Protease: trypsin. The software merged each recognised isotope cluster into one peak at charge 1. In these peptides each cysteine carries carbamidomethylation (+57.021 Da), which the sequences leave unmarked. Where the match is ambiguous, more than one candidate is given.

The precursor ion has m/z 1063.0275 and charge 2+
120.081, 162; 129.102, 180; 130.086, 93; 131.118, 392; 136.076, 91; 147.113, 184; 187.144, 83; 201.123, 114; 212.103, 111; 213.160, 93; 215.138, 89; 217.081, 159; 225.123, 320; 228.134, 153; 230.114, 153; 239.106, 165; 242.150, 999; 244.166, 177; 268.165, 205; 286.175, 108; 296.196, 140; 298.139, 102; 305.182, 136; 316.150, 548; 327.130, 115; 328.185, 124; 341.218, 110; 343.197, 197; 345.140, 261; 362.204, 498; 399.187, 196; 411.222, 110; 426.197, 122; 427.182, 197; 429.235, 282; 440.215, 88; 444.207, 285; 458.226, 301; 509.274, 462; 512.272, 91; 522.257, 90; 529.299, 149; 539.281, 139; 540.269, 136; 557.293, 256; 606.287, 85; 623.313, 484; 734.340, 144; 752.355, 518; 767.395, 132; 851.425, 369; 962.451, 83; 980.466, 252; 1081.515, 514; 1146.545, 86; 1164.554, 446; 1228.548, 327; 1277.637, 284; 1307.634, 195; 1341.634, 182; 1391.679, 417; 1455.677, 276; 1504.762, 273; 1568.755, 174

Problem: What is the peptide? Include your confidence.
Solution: {"IQTDVLNLM[Oxidation]TEVENFGGTK": 0.99}

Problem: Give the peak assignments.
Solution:
147.113 → y1+
305.182 → y3+
362.204 → y4+
509.274 → y5+
623.313 → y6+
752.355 → y7+
851.425 → y8+
980.466 → y9+
1081.515 → y10+
1228.548 → y11+
1341.634 → y12+
1455.677 → y13+
1568.755 → y14+
242.150 → b2+
343.197 → b3+
458.226 → b4+
557.293 → b5+
129.102 → y1-H2O+
130.086 → y1-NH3+
606.287 → y6-NH3+
734.340 → y7-H2O+
962.451 → y9-H2O+
1164.554 → y11-CH4SO+
1277.637 → y12-CH4SO+
1391.679 → y13-CH4SO+
1504.762 → y14-CH4SO+
225.123 → b2-NH3+
440.215 → b4-H2O+
539.281 → b5-H2O+
540.269 → b5-NH3+
767.395 → b7-NH3+
529.299 → a5+
212.103 → int(QT-H2O)
213.160 → int(VL)
217.081 → int(TD)
228.134 → int(LN)
230.114 → int(QT)
298.139 → int(TDV-H2O)
316.150 → int(TDV)
327.130 → int(QTD-H2O)
328.185 → int(DVL)
341.218 → int(LNL)
345.140 → int(QTD)
429.235 → int(TDVL)
444.207 → int(QTDV)
120.081 → imm. F

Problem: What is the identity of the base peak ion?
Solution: Identity of m/z 242.150: b2+ - the first 2 residues (IQ), charge 1+.

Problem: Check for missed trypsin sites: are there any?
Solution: Missed cleavages: none.